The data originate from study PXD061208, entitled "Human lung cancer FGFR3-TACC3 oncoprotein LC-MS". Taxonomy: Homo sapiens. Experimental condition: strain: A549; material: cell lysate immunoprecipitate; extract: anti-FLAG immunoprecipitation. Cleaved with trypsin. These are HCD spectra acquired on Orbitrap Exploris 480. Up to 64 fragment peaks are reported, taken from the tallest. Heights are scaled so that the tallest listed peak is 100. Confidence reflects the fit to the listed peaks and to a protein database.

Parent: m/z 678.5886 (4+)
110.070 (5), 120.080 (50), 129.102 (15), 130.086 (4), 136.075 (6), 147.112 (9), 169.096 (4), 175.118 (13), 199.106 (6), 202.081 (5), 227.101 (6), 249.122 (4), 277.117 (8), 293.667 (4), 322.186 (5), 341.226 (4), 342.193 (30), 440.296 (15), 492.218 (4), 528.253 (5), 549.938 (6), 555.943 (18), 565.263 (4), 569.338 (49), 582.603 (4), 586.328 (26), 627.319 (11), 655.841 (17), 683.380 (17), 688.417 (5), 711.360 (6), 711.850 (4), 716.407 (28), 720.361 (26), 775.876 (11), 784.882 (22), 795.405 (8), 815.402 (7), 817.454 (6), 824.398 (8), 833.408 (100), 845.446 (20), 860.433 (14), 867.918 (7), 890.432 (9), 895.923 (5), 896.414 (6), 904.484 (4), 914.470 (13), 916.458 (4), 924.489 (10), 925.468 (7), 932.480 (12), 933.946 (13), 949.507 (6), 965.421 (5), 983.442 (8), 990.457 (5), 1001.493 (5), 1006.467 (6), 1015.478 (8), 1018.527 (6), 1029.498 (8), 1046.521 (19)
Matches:
* RALVEFESNPEETREPGSPPSVQR	99%
PTMs: none; Chemical formula: C115H183N35O41; Explained intensity: 77%; Cleavages seen: 14 of 23; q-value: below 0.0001; Precursor neutral mass: 2710.325 Da
Ion assignments:
  175.118 y1
  586.328 y5
  293.667 y5++
  683.380 y6
  342.193 y6++
  924.489 y9
  655.841 y12++
  720.361 y13++
  784.882 y14++
  833.408 y15++
  555.943 y15+++
  890.432 y16++
  933.946 y17++
  341.226 b3
  440.296 b4
  569.338 b5
  716.407 b6
  845.446 b7
  932.480 b8
  1046.521 b9
  711.360 y13-H2O++
  711.850 y13-NH3++
  775.876 y14-H2O++
  824.398 y15-H2O++
  914.470 b8-H2O
  1029.498 b9-NH3
  1006.467 b18-NH3++
  817.454 a7
  904.484 a8
  1018.527 a9
  199.106 internal-PE-CO
  202.081 internal-SN
  227.101 internal-PE
  249.122 internal-EF-CO
  277.117 internal-EF
  120.080 Imm-F
Another precursor seems to contribute: NRQEVPAFTEPDTTAEVK, charge 3, m/z 678.00; its peaks: y1 147.112, b4 528.253, b5 627.319, b7 795.405, y8 860.433